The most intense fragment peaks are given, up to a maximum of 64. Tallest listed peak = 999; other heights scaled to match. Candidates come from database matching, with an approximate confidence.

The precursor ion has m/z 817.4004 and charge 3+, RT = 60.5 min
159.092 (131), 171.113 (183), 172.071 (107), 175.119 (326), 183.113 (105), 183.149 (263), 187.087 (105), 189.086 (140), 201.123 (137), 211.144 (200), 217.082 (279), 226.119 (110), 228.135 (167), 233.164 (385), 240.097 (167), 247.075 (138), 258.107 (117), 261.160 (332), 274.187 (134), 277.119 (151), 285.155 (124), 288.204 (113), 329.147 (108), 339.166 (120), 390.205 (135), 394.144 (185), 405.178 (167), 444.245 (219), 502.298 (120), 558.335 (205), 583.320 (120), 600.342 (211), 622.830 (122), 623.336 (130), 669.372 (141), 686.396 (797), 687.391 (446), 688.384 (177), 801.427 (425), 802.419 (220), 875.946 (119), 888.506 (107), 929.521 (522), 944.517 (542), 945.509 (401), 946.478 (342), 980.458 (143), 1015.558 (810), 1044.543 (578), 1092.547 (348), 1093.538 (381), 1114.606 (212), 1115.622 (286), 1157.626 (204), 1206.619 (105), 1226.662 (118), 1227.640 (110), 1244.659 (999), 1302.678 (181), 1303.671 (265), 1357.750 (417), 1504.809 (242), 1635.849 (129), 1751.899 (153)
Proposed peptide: IGNSDNVDMFISLDKDQGNVIR [near certain, 99%]
Modifications: none
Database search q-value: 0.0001
Source protein: Importin subunit beta-3 (MMYC01_207965, A0A175VUR9)
Measured neutral mass: 2449.179 Da
Fragment annotation:
  175.12 y1
  288.20 y2
  558.34 y5
  686.40 y6
  801.43 y7
  929.52 y8
  1044.54 y9
  1157.63 y10
  1244.66 y11
  622.83 y11^2
  1357.75 y12
  1504.81 y13
  1635.85 y14
  875.95 y15^2
  171.11 b2
  285.16 b3
  669.37 y6-17
  1226.66 y11-18
  1227.64 y11-17
  329.15 int(DNV)
  394.14 int(DMF)
  444.25 int(SLDK)
  623.34 y11^2+i

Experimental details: The sample under study is from Madurella mycetomatis. The sample: strain: MM55; material: mycelia; treatment: iron limitation; time: 7 days; medium: iron-deplete yeast nitrogen base with glucose and glutamine, pH 6.5; extract: SDS lysate, FASP tryptic digest. Digestion: trypsin. The fragmentation method was HCD, and the measurements were made on Q Exactive.